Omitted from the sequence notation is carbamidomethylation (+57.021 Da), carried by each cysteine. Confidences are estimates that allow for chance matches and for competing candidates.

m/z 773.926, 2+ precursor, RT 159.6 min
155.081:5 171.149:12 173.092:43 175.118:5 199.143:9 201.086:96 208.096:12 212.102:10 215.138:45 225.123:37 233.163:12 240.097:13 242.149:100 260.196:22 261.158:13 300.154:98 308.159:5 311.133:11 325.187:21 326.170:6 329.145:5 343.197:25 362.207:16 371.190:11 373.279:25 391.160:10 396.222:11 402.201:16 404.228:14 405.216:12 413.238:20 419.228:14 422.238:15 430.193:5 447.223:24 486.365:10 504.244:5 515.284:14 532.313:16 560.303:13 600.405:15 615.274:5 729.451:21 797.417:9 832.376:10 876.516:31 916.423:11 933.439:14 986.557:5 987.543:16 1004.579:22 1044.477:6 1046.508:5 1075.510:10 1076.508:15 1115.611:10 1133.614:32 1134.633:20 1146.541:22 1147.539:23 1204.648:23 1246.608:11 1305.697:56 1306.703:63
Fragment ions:
m/z 260.196: y2
m/z 373.279: y3
m/z 486.365: y4
m/z 600.405: y5
m/z 729.451: y6
m/z 876.516: y7
m/z 1004.579: y8
m/z 1133.614: y9
m/z 1204.648: y10
m/z 1305.697: y11
m/z 242.149: b2
m/z 343.197: b3
m/z 986.557: y8-H2O
m/z 987.543: y8-NH3
m/z 1115.611: y9-H2O
m/z 225.123: b2-NH3
m/z 325.187: b3-H2O
m/z 326.170: b3-NH3
m/z 396.222: b4-H2O
m/z 311.133: int(AEQ-H2O)
m/z 329.145: int(AEQ)
m/z 391.160: int(FEN)
m/z 430.193: int(QTAE)
m/z 504.244: int(FENI)
m/z 1306.703: y11 isotope
Best candidate: LQTAEQFENILLK, 99%
Chemical formula: C70H115N17O22 | Matched intensity: 45% | Backbone bonds with an ion: 10 of 12 | Source protein: Multidrug resistance protein MexB (mexB, P52002) | Residues: 240-252 | Precursor neutral mass: 1545.837 Da
Likely also present: AEVVAYDDFIQFK (2+, m/z 772.89): b2 201.086, b3 300.154, y3 422.238, y6 797.417, y8 1075.510, y9 1146.541

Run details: Taxon: Pseudomonas aeruginosa PAO1. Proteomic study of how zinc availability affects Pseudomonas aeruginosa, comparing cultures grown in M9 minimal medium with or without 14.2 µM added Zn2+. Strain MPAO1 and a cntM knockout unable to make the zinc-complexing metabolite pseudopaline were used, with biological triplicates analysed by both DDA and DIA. The protease used was trypsin. Spectrometer: Q Exactive.